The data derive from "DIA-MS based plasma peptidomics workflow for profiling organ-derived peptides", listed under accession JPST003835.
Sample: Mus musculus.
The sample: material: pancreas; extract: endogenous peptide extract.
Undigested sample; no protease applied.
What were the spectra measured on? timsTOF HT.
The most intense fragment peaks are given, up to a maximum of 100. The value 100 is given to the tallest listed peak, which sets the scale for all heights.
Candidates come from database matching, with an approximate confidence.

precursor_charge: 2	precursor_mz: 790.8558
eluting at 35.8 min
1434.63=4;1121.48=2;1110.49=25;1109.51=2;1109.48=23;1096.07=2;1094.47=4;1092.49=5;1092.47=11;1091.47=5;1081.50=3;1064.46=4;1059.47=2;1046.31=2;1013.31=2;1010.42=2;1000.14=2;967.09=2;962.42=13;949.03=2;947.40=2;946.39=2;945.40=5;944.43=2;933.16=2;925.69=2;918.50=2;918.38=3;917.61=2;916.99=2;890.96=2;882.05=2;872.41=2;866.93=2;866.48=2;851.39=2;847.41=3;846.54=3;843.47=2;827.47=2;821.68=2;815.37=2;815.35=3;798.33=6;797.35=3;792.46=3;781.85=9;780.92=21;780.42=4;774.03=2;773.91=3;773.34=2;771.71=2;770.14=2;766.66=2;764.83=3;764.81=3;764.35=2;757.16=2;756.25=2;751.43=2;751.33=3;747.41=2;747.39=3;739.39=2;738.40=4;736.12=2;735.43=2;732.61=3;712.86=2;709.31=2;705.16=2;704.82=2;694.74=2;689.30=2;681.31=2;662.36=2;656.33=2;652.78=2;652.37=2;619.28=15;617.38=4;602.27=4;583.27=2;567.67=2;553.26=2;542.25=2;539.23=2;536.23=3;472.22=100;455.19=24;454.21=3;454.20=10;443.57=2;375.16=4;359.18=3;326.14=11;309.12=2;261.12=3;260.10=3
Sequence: QMVGHFDFFPNGGQ
Confidence in the match: 99%
Could also be: none
Modified residues: none; Theoretical neutral mass: 1579.6878 Da; Bonds covered: 10 of 13; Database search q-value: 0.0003; Protein: Inactive pancreatic lipase-related protein 1 (Pnliprp1, Q5BKQ4); Precursor neutral mass: 1579.697 Da; Order not fixed by the main ion series: Q1-M2, G4-H5, F6-D7
Peaks accounted for: 260.10: b2, 261.12: y3, 326.14: internal PNGG, 359.18: b3, 375.16: y4, 455.19: y5-NH3, 472.22: y5, 536.23: b5-NH3, 553.26: b5, 602.27: y6-NH3, 619.28: y6, 652.78: y12-NH3++, 689.30: b12++, 709.31: b13-NH3++, 781.85: precursor-H2O++, 797.35: b7-H2O, 798.33: b7-NH3, 815.35: b7, 944.43: b8-H2O, 945.40: b8-NH3, 962.42: b8, 1010.42: y9-H2O, 1081.50: a9, 1091.47: b9-H2O, 1092.47: b9-NH3, 1109.48: b9, 1110.49: b9 M+1, 1434.63: b13